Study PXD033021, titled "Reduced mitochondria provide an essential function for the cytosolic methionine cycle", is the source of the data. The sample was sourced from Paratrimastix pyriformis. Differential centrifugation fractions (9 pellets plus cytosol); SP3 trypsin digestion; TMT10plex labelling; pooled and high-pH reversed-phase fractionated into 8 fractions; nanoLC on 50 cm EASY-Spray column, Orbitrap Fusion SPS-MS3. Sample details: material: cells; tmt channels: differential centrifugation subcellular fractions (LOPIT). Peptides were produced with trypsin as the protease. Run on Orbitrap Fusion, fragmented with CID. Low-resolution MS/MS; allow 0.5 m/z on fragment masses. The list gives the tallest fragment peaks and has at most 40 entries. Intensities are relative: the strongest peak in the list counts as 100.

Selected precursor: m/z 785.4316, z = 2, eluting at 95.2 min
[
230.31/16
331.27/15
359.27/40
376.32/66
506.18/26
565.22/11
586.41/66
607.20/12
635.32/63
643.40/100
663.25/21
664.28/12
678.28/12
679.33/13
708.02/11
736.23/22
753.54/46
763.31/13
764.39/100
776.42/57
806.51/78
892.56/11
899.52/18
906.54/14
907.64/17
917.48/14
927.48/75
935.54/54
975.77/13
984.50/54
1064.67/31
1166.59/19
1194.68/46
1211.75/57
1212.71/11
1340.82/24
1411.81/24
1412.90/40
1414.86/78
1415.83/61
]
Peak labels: y1 +K(tmt) = 376.32, y3 +PI = 586.41, y4 +G = 643.40, y5 +Y = 806.51, y6 +E = 935.54, y7 +E = 1064.67, y8 +F = 1211.75, b1 +(tmt)-E = 359.27, b2 +F = 506.18, b3 +E = 635.32, b4 +E = 764.39, b5 +Y = 927.48, b6 +G = 984.50, b8 +PI = 1194.68, y6-H2O = 917.48, a1 = 331.27, a8 = 1166.59, p-H2O++ = 776.42, y8 M+1 = 1212.71
Candidate: (tmt)-EFEEYGPIK(tmt) 99%
Mods: a TMT 6/10/11-plex tag on the N-terminus and a TMT 6/10/11-plex tag on K9 | Elemental formula: C68[13C]8H114N12[15N]2O21 | Theoretical neutral mass: 1568.8492 Da | Share of listed intensity explained: 67% | Bonds covered: 7 of 8 | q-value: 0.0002 | Organism: Paratrimastix pyriformis | Residues whose order the peaks leave open: P7-I8